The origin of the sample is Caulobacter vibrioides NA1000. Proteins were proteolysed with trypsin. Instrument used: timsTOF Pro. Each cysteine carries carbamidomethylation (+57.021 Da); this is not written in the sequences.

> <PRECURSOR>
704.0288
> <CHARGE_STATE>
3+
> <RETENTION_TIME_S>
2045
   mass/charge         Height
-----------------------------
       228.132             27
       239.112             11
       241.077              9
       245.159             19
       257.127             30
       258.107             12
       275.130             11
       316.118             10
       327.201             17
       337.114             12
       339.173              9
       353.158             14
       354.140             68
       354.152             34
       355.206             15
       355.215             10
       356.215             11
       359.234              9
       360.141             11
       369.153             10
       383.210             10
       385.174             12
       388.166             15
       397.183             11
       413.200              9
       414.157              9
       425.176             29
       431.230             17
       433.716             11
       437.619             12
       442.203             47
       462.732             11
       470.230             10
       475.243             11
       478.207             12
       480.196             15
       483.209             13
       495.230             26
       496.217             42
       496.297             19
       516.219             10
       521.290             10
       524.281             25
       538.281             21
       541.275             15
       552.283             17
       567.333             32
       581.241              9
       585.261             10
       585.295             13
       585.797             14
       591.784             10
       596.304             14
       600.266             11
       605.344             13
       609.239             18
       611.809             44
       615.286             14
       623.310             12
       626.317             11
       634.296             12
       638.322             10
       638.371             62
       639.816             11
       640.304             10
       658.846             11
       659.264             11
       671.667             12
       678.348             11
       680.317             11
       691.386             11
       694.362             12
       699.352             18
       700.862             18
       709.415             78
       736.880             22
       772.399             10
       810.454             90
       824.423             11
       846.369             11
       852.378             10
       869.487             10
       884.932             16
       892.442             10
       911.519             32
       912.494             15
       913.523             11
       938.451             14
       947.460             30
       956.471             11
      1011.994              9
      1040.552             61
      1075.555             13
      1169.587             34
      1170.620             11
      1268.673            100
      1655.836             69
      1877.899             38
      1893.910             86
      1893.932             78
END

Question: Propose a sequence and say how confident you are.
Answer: VVQQNAAMVEETTAAAHALR (99%)

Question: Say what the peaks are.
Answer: y12 = 1268.67; y8 = 810.45; y18-H2O = 1893.93; y7 = 709.42; y16 = 1655.84; y6 = 638.37; y10 = 1040.55; internal QQNA = 442.20; y11 = 1169.59; y9 = 911.52; y5 = 567.33; y18-H2O++ = 947.46; y4 = 496.30; b5-NH3 = 552.28; b3 = 327.20; y7++ = 355.21; internal NAAM = 388.17; y11++ M+1 = 585.80; y11++ = 585.30; b7-NH3 = 694.36; b6-NH3 = 623.31; y18++ = 956.47; b8-H2O = 824.42; internal EET = 360.14; y12-NH3++ = 626.32; internal VQQN = 470.23; y17++ = 892.44; y3 = 359.23

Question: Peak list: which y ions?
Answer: y3, y4, y5, y6, y7, y8, y9, y10, y11, y12, y16, y17 and y18.

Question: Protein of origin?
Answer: Methyl-accepting chemotaxis protein (CCNA_01465, A0A0H3C800), residues 485 to 504.

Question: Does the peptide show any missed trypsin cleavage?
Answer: Missed cleavages: none.